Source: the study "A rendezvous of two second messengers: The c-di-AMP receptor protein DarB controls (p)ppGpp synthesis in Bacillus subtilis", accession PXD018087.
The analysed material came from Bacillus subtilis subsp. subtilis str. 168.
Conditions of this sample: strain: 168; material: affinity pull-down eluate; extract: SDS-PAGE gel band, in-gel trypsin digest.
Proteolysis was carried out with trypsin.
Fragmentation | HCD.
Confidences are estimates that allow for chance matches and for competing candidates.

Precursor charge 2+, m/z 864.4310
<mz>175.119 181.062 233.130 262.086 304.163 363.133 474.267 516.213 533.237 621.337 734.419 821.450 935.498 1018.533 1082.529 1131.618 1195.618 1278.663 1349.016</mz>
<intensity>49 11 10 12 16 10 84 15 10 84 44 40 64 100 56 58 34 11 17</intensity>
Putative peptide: unassigned